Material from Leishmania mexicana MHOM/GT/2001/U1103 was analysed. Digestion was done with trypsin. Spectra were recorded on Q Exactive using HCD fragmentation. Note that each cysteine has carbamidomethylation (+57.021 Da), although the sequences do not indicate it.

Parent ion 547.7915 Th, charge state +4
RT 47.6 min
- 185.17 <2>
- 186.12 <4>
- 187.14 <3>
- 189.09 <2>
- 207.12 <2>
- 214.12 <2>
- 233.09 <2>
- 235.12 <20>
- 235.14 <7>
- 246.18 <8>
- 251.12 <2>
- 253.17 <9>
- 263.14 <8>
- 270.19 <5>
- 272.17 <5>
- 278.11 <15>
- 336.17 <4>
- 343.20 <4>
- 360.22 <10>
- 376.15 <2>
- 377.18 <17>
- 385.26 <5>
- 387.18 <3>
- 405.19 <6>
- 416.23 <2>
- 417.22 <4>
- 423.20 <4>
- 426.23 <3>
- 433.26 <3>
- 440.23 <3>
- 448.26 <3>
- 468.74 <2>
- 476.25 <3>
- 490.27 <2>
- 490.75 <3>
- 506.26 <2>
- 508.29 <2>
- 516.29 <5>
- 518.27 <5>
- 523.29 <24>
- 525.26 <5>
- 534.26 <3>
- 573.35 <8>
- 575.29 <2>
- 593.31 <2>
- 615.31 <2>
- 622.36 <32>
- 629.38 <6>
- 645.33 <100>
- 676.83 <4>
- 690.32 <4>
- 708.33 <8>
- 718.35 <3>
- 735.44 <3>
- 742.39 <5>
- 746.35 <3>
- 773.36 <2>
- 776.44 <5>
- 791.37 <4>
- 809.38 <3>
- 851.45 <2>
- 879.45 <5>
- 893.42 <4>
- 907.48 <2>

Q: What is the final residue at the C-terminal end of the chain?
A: Lysine (K).

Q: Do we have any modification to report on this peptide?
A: No modification to report.

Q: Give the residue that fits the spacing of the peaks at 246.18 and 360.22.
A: The interval measures 114.04 and matches asparagine (N), residue mass 114.04.

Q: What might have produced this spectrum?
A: IRYPDPHTSIGDTIVYNVK (0.99)

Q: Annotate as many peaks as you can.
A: y2 = 246.18 | y3 = 360.22 | y4 = 523.29 | y5 = 622.36 | y6 = 735.44 | b2 = 270.19 | b3 = 433.26 | b5 = 645.33 | b6 = 742.39 | b7 = 879.45 | b7^2+ = 440.23 | b8^2+ = 490.75 | b9^2+ = 534.26 | b12^2+ = 676.83 | y3-NH3 = 343.20 | y4-NH3 = 506.26 | b2-NH3 = 253.17 | b3-NH3 = 416.23 | b9-H2O^2+ = 525.26 | b13-H2O^2+ = 718.35 | a7 = 851.45 | internal NV-CO = 186.12 | internal PH-CO = 207.12 | internal NV = 214.12 | internal PH = 235.12 | internal VY-CO = 235.14 | internal VY = 263.14 | internal YN = 278.11 | internal PHT = 336.17 | internal YPD = 376.15 | internal VYN = 377.18 | internal PHTS = 423.20 | internal VYNV = 476.25
Another precursor seems to contribute: TSMFLVGNAR/2 at m/z 548.28, with b2 = 189.09 | y4 = 417.22 | y6 = 629.38 | y7 = 776.44 | y8 = 907.48